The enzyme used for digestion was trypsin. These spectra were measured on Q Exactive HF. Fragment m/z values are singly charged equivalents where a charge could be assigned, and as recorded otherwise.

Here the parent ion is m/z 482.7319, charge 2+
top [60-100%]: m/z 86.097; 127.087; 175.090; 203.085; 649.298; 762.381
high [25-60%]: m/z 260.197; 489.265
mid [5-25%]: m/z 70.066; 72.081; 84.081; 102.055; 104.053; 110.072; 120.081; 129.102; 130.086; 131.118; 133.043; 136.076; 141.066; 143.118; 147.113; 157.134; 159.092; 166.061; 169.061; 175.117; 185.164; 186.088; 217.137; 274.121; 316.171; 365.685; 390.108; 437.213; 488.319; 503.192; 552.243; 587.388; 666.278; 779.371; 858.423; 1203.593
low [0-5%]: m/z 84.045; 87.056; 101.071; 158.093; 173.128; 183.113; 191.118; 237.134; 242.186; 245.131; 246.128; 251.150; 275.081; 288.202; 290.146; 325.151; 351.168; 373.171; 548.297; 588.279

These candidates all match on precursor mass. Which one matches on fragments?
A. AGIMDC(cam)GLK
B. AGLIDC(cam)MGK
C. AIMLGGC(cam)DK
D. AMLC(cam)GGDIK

D
Count the b and y ions that match: 2 for A, 1 for B, 4 for C and 8 for D.

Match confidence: high, 99%
Peak assignments: 147.113 y1+ +K, 260.197 y2+ +I, 489.265 y5+ +GGD, 649.298 y6+ +C(cam), 325.151 y6++, 762.381 y7+ +L, 203.085 b2+ +AM, 316.171 b3+ +L, 129.102 y1-H2O+, 130.086 y1-NH3+, 242.186 y2-H2O+, 175.090 a2+, 217.137 internal ML-CO, 245.131 internal ML, 246.128 internal LC(cam)-CO, 274.121 internal LC(cam), 275.081 internal C(cam)GG, 390.108 internal C(cam)GGD, 84.081 imm(K-NH3), 86.097 imm(L/I), 104.053 imm(M), 133.043 imm(C(cam))